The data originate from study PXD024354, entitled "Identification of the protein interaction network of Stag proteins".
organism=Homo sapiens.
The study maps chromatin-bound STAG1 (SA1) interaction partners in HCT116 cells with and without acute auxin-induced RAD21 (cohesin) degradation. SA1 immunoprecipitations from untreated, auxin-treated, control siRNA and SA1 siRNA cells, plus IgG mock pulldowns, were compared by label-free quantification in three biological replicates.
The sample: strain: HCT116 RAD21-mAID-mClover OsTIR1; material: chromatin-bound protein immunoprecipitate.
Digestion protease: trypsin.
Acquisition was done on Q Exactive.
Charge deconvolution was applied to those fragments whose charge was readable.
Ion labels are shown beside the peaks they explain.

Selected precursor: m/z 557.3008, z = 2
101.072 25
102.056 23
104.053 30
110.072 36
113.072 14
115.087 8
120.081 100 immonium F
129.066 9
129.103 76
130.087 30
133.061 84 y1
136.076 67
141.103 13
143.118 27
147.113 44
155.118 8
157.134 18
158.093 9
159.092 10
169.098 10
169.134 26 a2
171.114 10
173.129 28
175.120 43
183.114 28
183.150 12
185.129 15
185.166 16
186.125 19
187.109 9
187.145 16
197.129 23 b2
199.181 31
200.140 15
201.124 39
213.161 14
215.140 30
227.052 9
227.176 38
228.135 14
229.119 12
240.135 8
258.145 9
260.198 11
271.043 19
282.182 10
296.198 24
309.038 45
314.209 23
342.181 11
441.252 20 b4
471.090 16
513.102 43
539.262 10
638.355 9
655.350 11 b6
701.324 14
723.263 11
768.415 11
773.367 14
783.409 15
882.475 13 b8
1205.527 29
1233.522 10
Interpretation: VPPFVDLNVN (85%)
Formula: C52H80N12O15 | Calculated monoisotopic mass: 1112.5866 Da | Mass error: +0.4 ppm | Source protein: ATP-dependent RNA helicase DDX18 (DDX18, Q9NVP1) | Precursor neutral mass: 1112.587 Da | Termini: one end was not made by the enzyme | Order taken from the database: V1-P2, P3-F4, V5-D6, L7-N8